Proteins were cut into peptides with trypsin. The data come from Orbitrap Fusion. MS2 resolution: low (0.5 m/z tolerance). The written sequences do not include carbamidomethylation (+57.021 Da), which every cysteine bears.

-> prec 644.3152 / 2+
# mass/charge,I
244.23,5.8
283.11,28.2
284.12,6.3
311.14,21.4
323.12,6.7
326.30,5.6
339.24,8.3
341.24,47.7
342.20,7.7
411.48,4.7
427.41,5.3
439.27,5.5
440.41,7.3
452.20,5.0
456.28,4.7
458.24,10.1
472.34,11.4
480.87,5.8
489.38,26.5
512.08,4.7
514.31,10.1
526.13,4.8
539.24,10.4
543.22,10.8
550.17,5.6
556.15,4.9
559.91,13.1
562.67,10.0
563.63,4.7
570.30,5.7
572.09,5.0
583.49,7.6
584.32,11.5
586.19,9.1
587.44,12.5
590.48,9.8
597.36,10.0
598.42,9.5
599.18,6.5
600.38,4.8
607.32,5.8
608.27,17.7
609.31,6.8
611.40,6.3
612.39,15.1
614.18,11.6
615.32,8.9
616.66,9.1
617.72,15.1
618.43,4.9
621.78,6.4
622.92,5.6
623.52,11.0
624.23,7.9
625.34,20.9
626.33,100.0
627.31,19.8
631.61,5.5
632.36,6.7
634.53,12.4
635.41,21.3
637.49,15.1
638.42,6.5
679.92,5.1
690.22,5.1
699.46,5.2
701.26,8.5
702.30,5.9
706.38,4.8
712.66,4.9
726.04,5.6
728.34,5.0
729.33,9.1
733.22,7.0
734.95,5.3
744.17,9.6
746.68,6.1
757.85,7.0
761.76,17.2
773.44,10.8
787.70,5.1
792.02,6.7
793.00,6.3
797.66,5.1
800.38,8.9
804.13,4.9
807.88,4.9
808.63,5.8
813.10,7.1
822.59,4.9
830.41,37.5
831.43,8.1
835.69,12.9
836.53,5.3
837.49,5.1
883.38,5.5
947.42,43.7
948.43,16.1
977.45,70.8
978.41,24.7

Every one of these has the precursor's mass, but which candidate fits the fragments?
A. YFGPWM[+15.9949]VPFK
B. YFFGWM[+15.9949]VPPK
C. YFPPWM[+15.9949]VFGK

Answer: B (YFFGWM[+15.9949]VPPK).

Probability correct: 0.99
Interpreted peaks: 244.23: y2, 341.24: y3, 440.41: y4, 587.44: y5, 773.44: y6, 830.41: y7, 977.45: y8, 489.38: y8++, 311.14: b2, 458.24: b3, 701.26: b5, 947.42: b7, 570.30: y5-NH3, 283.11: a2, 635.41: precursor-H2O++, 831.43: y7 isotope, 948.43: b7 isotope, 978.41: y8 isotope